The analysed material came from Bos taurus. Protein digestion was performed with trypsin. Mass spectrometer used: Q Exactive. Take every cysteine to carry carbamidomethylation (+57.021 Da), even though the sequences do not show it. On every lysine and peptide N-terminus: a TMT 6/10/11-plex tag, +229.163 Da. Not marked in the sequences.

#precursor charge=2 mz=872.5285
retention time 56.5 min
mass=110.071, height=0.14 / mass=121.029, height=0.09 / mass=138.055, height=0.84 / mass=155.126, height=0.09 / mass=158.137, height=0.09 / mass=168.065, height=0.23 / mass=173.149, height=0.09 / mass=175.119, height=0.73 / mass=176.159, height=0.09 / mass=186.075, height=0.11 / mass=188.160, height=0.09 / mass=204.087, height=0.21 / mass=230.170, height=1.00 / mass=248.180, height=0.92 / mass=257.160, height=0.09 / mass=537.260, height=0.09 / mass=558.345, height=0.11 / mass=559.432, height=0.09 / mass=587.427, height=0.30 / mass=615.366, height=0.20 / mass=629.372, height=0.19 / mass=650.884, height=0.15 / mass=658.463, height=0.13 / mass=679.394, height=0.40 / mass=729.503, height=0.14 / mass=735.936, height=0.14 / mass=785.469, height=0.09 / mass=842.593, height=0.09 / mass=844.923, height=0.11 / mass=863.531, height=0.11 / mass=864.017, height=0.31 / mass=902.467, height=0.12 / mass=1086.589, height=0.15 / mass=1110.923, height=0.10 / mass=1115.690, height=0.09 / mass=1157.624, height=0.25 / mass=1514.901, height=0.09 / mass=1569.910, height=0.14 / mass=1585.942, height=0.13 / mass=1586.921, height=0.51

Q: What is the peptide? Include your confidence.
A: KAAISGENAGLVR [99%]

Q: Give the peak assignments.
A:
175.119,y1+
230.170,cleaved tag
257.160,y2-NH3+
558.345,b7++
559.432,a1+
587.427,b1+
615.366,b8++
629.372,y6+
650.884,b9++
658.463,b2+
679.394,b10++
729.503,b3+
735.936,b11++
785.469,b12++
842.593,b4+
864.017,prec-NH3++
902.467,y9+
1086.589,y11+
1115.690,b7+
1157.624,y12+

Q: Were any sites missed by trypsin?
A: 1 in total, after K1.